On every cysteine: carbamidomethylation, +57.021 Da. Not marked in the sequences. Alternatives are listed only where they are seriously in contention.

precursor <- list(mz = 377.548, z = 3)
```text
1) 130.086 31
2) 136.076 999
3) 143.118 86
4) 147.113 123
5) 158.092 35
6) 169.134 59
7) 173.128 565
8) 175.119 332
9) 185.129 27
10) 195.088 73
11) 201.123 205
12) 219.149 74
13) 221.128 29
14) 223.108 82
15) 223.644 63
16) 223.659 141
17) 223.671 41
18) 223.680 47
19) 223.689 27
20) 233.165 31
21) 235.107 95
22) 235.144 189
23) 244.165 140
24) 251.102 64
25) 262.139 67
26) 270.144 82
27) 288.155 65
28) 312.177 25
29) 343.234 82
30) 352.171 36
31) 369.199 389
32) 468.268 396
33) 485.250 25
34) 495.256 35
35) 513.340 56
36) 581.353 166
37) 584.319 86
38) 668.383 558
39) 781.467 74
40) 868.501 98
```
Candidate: VYSLSLVGHR
Confidence: 0.99
Modifications: none
Monoisotopic mass: 1129.6244 Da
Explained intensity: 76%
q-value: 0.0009
Precursor neutral mass: 1129.622 Da
Order not shown by the fragments: V1-Y2
Ions assigned: y1 at 175.119; y2 at 312.177; y3 at 369.199; y4 at 468.268; y5 at 581.353; y6 at 668.383; y7 at 781.467; y8 at 868.501; y1-NH3 at 158.092; y3-NH3 at 352.171; a2 at 235.144; internal-SL-CO at 173.128; internal-GH at 195.088; internal-SL at 201.123; internal-YS-CO at 223.108; internal-YS at 251.102; internal-SLS-H2O at 270.144; internal-SLS at 288.155; imm(Y) at 136.076

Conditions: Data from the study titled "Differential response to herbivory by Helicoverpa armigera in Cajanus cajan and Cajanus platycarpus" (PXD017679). Source organism: Cajanus cajan. The sample: material: leaf. enzyme=trypsin. Run on Q Exactive HF.